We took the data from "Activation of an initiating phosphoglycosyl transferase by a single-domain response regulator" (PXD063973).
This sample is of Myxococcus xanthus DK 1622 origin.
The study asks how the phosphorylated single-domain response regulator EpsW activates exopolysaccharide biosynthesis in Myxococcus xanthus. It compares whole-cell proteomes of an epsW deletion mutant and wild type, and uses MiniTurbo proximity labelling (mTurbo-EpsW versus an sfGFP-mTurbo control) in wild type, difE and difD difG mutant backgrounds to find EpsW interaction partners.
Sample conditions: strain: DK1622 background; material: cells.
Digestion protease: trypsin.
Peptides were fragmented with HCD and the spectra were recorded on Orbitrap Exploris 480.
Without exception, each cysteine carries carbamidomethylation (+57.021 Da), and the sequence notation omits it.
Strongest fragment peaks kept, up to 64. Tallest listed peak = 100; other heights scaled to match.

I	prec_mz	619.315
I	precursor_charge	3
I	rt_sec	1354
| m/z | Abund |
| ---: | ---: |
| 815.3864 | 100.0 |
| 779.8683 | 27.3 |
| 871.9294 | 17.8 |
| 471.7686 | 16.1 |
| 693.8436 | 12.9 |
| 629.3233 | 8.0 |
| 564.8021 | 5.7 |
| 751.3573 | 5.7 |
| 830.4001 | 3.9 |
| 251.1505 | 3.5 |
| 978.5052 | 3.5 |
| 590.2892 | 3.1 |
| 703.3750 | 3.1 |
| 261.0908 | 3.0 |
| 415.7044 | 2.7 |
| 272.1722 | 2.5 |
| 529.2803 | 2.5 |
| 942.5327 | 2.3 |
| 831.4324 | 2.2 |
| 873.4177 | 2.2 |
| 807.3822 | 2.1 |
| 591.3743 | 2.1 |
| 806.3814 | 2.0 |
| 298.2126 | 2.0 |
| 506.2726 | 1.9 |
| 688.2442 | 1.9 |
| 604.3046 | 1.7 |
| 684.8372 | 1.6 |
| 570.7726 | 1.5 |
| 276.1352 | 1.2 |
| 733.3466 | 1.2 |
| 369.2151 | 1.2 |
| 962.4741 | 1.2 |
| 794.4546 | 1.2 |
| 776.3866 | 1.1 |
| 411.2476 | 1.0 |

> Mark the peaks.
272.1722 y2 +PR, 942.5327 y8, 471.7686 y8²⁺, 529.2803 y9²⁺ +D, 564.8021 y10²⁺ +A, 629.3233 y11²⁺ +E, 693.8436 y12²⁺ +E, 751.3573 y13²⁺ +D, 779.8683 y14²⁺ +G, 815.3864 y15²⁺ +A, 871.9294 y16²⁺ +L, 298.2126 b3 +ILA, 411.2476 y3-NH3, 684.8372 y12-H2O²⁺, 806.3814 y15-H2O²⁺

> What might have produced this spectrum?
ILAGDEEADMGNIVRPR
Certainty: confident
Competing matches: none found
Probably mixed in: MEFQLTDAQR, 2+, precursor 619.80. Ions: 261.0908 b2, 590.2892 y5, 703.3750 y6, 831.4324 y7, 978.5052 y8